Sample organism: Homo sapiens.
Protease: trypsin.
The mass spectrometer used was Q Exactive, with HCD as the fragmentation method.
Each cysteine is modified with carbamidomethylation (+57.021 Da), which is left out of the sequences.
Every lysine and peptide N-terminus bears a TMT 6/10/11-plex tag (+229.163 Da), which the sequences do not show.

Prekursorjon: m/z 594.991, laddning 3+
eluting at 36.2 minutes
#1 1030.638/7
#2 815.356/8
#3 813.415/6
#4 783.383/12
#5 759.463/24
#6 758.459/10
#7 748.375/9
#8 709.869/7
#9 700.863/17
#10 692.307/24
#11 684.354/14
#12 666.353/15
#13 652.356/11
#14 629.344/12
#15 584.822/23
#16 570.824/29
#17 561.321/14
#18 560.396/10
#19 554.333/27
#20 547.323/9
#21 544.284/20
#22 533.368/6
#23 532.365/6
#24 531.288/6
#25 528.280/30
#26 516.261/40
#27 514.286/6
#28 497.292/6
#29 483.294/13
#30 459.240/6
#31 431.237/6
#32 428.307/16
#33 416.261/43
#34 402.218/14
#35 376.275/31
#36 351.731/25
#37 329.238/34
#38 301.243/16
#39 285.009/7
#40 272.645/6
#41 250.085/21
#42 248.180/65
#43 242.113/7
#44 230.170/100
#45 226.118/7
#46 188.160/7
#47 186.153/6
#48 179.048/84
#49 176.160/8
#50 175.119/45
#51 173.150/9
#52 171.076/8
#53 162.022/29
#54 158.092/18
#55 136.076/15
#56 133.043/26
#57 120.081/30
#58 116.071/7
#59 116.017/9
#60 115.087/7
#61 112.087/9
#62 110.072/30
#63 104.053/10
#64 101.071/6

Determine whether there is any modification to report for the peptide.
Yes, specifically deamidation on N8.

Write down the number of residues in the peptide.
A total of 11 residues.

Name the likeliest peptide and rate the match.
1) KDSGFQMN(+0.98)QLR (prob. 98%)

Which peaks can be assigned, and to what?
ion	m/z
imm Q	101.071
imm M	104.053
imm R-NH3	112.087
imm F	120.081
y1-NH3	158.092
y1	175.119
whole tag	230.170
b2(2+)	351.731
y3	416.261
b5(2+)	497.292
y4	531.288
b6(2+)	561.321
b8(2+)	684.354

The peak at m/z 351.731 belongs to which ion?
Peak m/z 351.731 -> b2(2+): the first 2 residues (KD), charge 2+.

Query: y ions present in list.
y1, y3 and y4.

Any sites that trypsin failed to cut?
1: after K1.